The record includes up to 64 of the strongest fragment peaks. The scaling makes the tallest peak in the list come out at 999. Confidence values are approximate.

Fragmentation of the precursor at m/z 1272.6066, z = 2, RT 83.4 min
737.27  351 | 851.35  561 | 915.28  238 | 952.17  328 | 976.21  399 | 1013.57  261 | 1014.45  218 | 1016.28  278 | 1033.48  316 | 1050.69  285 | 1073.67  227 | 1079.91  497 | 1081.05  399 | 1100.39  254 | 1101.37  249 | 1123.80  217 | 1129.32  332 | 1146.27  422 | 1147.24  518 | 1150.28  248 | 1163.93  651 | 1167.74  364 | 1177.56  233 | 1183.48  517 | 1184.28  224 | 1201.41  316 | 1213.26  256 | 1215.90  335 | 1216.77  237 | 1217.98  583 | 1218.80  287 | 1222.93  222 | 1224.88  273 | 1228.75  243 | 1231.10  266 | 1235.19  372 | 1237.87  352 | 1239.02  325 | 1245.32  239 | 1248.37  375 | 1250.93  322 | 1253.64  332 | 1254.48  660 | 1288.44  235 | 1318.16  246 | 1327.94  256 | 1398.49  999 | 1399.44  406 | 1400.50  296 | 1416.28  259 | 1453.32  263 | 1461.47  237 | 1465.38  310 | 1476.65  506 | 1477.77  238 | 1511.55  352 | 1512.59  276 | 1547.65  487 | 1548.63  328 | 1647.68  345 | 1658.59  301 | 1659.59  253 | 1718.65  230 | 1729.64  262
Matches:
1. NLTEEEVAFISQC[Carbamidomethyl]ATNYTNLAR [90%]
Formula: C108H170N30O39S | Mass error: +1.0 ppm | Share of listed intensity explained: 29% | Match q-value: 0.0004 | Observed mass: 2543.199 Da | Order taken from the database: N1-V7, S11-Q12, C13-A14, Y17-R22
What each peak is:
y6	737.27
y7	851.35
y8	952.17
b9-NH3	1016.28
b9	1033.48
b10-NH3	1129.32
b10	1146.27
y10	1183.48
y10+i	1184.28
y12	1398.49
y12+i	1399.44
y13	1511.55
y13+i	1512.59
y14	1658.59
y14+i	1659.59
y15	1729.64

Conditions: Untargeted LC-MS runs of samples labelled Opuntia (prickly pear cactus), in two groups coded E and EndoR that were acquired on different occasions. enzyme=trypsin. Fragmented by CID. The fragment scans are low resolution (about ±0.5 m/z).